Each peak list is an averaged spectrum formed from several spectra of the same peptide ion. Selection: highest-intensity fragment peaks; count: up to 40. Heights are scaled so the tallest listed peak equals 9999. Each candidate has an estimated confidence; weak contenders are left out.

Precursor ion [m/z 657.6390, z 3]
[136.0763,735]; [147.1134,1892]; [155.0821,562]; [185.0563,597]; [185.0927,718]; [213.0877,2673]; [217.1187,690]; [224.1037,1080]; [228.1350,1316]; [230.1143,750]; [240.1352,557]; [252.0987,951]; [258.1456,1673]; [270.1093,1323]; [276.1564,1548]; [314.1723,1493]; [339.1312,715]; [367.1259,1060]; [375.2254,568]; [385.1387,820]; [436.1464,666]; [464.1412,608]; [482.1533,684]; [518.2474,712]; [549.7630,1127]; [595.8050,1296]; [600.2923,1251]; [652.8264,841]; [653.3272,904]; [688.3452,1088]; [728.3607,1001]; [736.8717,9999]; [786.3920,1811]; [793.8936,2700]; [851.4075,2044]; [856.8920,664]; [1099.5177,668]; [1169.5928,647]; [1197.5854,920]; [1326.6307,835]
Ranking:
1) DGPDNPANGPRPMYNVEK	high
Order not fixed by the main ion series: D1-G2, G9-N15
Ion assignments: y1 at 147.1134 | y2 at 276.1564 | y3 at 375.2254 | y10(2+) at 595.8050 | y11(2+) at 652.8264 | y12(2+) at 688.3452 | y13(2+) at 736.8717 | y14(2+) at 793.8936 | y15(2+) at 851.4075 | y16(3+) at 600.2923 | b3 at 270.1093 | b4 at 385.1387 | y2-18 at 258.1456 | y13-17(2+) at 728.3607 | b3-18 at 252.0987 | b4-18 at 367.1259 | b5-17 at 482.1533 | int(GP) at 155.0821 | int(PD-28) at 185.0927 | int(PD) at 213.0877 | imm Y at 136.0763 | y11(2+) M+1 at 653.3272

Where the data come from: The analysed material came from Escherichia coli. The fragments were produced by HCD.